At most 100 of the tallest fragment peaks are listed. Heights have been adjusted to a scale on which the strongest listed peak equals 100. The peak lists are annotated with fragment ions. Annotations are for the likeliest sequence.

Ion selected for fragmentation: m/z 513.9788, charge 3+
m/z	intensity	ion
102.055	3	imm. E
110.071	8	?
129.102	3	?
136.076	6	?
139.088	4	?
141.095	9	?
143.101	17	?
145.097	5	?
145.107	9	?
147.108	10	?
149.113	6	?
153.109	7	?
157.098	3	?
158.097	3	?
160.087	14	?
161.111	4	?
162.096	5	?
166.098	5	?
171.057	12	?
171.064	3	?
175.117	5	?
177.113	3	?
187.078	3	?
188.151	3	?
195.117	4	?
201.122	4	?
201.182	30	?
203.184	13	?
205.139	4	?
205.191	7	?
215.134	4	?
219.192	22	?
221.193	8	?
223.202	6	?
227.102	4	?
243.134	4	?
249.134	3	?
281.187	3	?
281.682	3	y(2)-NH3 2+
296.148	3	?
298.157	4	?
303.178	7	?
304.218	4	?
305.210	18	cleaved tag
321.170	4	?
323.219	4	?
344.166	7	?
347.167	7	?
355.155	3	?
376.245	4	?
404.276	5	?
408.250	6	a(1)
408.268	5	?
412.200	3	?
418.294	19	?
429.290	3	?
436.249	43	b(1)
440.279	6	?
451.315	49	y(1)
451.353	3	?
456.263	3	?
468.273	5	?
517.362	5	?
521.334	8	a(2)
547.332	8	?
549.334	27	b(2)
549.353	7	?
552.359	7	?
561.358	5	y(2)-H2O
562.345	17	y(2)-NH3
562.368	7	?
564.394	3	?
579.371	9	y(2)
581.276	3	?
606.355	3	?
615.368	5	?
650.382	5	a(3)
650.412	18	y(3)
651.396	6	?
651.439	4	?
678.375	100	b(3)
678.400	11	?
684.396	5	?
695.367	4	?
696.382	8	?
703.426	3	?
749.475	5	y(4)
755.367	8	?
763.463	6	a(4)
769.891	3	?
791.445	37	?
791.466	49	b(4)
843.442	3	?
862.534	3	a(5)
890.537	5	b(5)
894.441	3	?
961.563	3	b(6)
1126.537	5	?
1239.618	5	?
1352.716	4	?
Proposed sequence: (+304.21)-MLELVAQK(+304.21)
Estimated probability: 99%
Modified residues: an iTRAQ 8-plex tag on the N-terminus and an iTRAQ 8-plex tag on K8
Mass error: -11.0 ppm
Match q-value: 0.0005
Protein: UBX domain-containing protein 1 (Ubxn1, Q922Y1)
Protein positions: 98-105
Organism: Mus musculus
Observed mass: 1538.915 Da
Residues the ladder does not order: none

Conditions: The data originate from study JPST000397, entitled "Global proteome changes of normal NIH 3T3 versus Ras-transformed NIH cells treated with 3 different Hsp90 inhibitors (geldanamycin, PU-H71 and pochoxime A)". The sample under study is from Mus musculus. Conditions of this sample: material: cultured fibroblast cells; time: 24 h treatment; medium: DMEM with 10% fetal bovine serum; mixed in run: normal NIH-3T3 and Ras-transformed NIH-3T3 cells treated with vehicle (DMSO), geldanamycin, PU-H71 or pochoxime A. The sample was digested using trypsin. Instrument | TripleTOF 5600.